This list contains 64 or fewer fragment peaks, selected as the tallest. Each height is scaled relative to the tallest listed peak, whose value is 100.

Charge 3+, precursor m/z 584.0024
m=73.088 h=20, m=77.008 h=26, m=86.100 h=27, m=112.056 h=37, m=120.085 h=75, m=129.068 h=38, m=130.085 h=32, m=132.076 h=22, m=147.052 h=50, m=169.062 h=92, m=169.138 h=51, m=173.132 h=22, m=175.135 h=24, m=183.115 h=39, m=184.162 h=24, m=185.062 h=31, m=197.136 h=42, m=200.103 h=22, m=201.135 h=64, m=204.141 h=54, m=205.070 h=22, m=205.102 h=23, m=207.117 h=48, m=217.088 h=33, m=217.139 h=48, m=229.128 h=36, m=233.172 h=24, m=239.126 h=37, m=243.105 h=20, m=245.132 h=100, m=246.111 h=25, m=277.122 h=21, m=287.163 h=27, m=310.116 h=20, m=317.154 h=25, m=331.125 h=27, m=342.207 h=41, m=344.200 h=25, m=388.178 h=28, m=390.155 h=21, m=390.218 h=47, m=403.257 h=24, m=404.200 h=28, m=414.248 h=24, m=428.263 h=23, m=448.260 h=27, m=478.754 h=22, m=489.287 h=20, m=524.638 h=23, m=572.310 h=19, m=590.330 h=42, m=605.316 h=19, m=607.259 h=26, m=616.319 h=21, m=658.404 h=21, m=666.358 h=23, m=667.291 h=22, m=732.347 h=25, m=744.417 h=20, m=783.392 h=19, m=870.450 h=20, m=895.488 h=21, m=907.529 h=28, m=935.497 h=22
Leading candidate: VPFLLIEGHGPTVWGK - probable, 90%
Chemical formula: C85H128N20O20
Backbone bonds with an ion: 7 of 15
Order not fixed by the main ion series: V1-P2, L4-H9, G10-P11, G15-K16
Marked peaks:
- 86.100: immonium L/I
- 120.085: immonium F
- 130.085: y1-NH3
- 169.138: a2
- 197.136: b2
- 204.141: y2
- 287.163: y5-NH3²⁺
- 344.200: b3
- 390.218: y3
- 489.287: y4
- 572.310: y5-H2O
- 590.330: y5
- 744.417: y7

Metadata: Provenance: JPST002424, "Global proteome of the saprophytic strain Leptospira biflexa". Sample details: organism: Leptospira biflexa; strain: serovar Patoc strain Patoc 1 (Paris); fraction: gel section 9. The proteins had been digested by trypsin. Instrument: Q Exactive.